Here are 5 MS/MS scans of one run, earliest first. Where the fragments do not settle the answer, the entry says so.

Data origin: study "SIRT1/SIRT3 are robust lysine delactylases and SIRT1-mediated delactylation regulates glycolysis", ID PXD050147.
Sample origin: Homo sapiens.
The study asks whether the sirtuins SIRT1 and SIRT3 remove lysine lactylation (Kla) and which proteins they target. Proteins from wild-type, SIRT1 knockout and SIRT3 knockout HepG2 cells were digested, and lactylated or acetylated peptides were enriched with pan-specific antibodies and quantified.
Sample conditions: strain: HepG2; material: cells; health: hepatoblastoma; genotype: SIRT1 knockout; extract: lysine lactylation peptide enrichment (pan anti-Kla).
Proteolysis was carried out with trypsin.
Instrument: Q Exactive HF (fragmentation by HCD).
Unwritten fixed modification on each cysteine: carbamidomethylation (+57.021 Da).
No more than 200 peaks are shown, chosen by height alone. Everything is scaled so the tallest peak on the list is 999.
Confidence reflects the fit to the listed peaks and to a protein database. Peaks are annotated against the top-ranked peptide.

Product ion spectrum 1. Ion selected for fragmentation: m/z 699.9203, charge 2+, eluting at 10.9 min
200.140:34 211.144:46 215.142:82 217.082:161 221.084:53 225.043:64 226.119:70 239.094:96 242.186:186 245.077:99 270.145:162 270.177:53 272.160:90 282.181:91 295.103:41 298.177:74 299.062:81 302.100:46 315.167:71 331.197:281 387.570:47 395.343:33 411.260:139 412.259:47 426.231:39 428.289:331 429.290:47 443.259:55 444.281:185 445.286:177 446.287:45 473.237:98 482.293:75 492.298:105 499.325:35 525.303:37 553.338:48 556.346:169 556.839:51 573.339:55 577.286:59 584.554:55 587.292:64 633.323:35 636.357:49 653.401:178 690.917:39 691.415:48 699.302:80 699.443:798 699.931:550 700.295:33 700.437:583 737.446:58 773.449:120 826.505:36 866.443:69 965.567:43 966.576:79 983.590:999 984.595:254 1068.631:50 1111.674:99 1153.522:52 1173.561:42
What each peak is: 331.197: y3 +PSK; 573.339: y5 +NK; 773.449: y6 +K[Lactyl]; 983.590: y8 +PI; 492.298: y8 2+; 1111.674: y9 +K; 556.346: y9 2+; 826.505: b7; 1068.631: b9 +NK; 965.567: y8-H2O; 270.145: b3-H2O; 690.917: parent-H2O 2+; 691.415: parent-NH3 2+; 211.144: int(PI); 242.186: int(LK); 315.167: int(K[Lactyl]N); 411.260: int(PIK[Lactyl]); 443.259: int(K[Lactyl]NK); 525.303: int(PIK[Lactyl]N); 653.401: int(PIK[Lactyl]NK); 412.259: int(PIK[Lactyl]) isotope; 984.595: y8 isotope
Putative peptide: SSLKPIK[Lactyl]NKPSK (confidence 40%)

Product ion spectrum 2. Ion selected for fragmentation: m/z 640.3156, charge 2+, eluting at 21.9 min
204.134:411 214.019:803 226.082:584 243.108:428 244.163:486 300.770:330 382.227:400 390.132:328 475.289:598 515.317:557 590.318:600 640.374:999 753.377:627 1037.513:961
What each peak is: 204.134: y2 +GK; 475.289: y4 +K[Lactyl]A; 590.318: y5 +D; 753.377: y6 +Y; 1037.513: y9 +GNL; 243.108: b2 +NQ; 226.082: b2-NH3
Putative peptide: NQGNLYDK[Lactyl]AGK (confidence 90%)
Bonds covered: 5 of 10
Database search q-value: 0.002
Residues the ladder does not order: N1-Q2, G3-L5, K8-A9, G10-K11

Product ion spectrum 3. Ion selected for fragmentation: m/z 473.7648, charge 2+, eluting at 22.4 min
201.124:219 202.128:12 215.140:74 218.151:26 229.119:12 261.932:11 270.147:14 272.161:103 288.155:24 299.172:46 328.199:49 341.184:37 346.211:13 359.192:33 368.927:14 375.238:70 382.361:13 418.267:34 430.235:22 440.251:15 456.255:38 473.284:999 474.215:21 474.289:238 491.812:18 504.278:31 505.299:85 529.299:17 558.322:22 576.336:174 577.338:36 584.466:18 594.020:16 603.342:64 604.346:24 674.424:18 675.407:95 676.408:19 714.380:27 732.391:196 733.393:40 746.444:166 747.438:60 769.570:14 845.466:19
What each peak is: 375.238: y2 +K[Lactyl]R; 504.278: y3 +E; 603.342: y4 +V; 732.391: y5 +E; 845.466: y6 +L; 215.140: b2 +TL; 714.380: y5-H2O; 604.346: y4 isotope; 733.393: y5 isotope
Putative peptide: TLEVEK[Lactyl]R (confidence 90%)
Bonds covered: 5 of 6
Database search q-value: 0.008
Residues the ladder does not order: K6-R7

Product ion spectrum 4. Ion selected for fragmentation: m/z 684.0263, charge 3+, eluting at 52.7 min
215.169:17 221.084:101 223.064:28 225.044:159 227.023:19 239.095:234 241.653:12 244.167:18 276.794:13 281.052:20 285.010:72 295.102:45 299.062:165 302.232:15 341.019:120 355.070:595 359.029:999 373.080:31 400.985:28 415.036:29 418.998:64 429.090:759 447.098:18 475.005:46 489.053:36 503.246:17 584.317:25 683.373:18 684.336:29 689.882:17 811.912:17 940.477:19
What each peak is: 244.167: y2 +PK; 689.882: y11 2+; 811.912: y13 2+ +ED; 940.477: y16 2+ +TGV
Putative peptide: GITGVEDK[Lactyl]ESWHGKPLPK (confidence 20%); else GITGVEDKESWHGK[Lactyl]PLPK (confidence 15%)

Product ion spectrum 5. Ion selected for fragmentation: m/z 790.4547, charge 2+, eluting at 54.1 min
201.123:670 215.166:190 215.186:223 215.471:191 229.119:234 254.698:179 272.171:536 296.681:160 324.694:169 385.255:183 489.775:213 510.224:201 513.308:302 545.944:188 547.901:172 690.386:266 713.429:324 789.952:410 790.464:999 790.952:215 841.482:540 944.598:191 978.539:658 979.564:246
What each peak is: 272.171: y2 +PR; 385.255: y3 +L; 513.308: y4 +Q; 713.429: y6 +TV; 841.482: y7 +Q; 978.539: y8 +H; 489.775: y8 2+; 201.123: b2 +VT; 789.952: parent 2+
Putative peptide: VTLSK[Lactyl]HQTVQLPR via the M+1 peak (confidence 90%)
Bonds covered: 7 of 12
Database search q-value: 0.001
Residues the ladder does not order: V1-T2, L3-K5, T8-V9, P12-R13